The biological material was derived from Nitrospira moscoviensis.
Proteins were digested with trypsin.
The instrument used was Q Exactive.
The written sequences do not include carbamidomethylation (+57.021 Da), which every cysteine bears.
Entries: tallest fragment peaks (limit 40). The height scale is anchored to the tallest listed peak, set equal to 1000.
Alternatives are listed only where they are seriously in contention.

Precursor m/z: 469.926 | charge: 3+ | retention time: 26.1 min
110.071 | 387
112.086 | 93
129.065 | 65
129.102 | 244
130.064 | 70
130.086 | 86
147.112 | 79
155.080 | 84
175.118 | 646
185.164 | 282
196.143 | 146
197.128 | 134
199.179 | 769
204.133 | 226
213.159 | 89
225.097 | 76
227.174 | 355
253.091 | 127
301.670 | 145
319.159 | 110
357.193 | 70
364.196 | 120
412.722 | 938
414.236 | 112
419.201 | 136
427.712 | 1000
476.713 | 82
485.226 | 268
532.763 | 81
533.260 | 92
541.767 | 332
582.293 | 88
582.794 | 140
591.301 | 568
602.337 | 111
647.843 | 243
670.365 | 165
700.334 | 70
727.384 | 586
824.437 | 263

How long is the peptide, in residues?
It contains 12 residues.

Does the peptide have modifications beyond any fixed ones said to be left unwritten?
Negative.

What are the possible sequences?
ILVIDHDEAARR - 0.99

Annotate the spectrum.
110.071 → immonium H
112.086 → immonium R-NH3
175.118 → y1
185.164 → internal-LV-CO
199.179 → a2
213.159 → internal-LV
225.097 → internal-DH-CO
227.174 → b2
253.091 → internal-DH
301.670 → y5^2
419.201 → y7-NH3^2
427.712 → y7^2
476.713 → y8-NH3^2
485.226 → y8^2
532.763 → y9-H2O^2
533.260 → y9-H2O^2+i
541.767 → y9^2
582.293 → y10-H2O^2
582.794 → y10-NH3^2
591.301 → y10^2
602.337 → y5
647.843 → y11^2
700.334 → y6-NH3

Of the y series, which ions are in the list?
y1, y5, y7, y8, y9, y10 and y11.